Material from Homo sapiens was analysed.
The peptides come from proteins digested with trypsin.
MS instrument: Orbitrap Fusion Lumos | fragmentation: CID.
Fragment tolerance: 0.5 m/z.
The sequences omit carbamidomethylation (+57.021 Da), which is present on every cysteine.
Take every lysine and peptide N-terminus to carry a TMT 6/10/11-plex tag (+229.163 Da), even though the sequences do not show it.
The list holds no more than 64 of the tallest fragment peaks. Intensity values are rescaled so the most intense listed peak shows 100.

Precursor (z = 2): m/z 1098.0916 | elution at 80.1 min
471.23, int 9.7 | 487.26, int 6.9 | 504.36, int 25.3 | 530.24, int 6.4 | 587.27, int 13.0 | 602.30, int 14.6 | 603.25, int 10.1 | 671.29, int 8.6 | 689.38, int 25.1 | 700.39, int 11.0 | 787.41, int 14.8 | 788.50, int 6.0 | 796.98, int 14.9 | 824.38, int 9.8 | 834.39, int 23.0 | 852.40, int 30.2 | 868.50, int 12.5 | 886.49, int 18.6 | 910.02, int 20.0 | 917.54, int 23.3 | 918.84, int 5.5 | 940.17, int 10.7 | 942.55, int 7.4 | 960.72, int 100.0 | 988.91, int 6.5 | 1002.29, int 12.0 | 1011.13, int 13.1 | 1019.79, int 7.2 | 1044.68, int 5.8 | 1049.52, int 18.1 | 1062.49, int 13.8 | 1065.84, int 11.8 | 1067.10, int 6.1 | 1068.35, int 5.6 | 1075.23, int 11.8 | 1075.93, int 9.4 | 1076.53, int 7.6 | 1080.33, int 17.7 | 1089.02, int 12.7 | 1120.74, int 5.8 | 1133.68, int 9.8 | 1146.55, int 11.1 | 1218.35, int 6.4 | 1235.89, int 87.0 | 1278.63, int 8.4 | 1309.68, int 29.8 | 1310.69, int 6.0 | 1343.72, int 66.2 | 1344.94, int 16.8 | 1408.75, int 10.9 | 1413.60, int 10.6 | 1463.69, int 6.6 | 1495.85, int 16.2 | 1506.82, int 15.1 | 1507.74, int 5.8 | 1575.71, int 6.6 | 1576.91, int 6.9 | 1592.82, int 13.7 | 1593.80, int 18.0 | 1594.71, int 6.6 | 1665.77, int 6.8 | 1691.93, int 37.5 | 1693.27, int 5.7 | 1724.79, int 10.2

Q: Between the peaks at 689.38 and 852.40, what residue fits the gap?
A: The spacing comes out at 163.02. That corresponds to tyrosine (Y), residue mass 163.06.

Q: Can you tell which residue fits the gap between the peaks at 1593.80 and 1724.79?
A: The residue mass of methionine (M) is 131.04, which matches the gap of 130.99.

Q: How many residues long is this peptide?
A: It has 15 residues.

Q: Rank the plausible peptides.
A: QLMSYPLSEGQLDQK
Reliability: very high
Alternative assignments: none

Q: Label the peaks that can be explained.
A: [(504.36, "y2"), (917.54, "y6"), (1133.68, "y8"), (1343.72, "y10"), (1506.82, "y11"), (1593.80, "y12"), (1724.79, "y13"), (471.23, "b2"), (602.30, "b3"), (689.38, "b4"), (852.40, "b5"), (1062.49, "b7"), (1278.63, "b9"), (1463.69, "b11"), (1576.91, "b12"), (1691.93, "b13"), (487.26, "y2-17"), (1575.71, "y12-18"), (671.29, "b4-18"), (834.39, "b5-18"), (1044.68, "b7-18"), (824.38, "a5"), (1089.02, "prec-18^2"), (1507.74, "y11 iso1"), (1594.71, "y12 iso1")]

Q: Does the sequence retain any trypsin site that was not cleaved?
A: Missed cleavages: none.

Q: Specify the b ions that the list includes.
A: b2, b3, b4, b5, b7, b9, b11, b12 and b13.

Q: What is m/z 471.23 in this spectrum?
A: At m/z 471.23: b2, corresponding to the first 2 residues (QL), charge 1+.

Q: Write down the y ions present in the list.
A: y2, y6, y8, y10, y11, y12 and y13.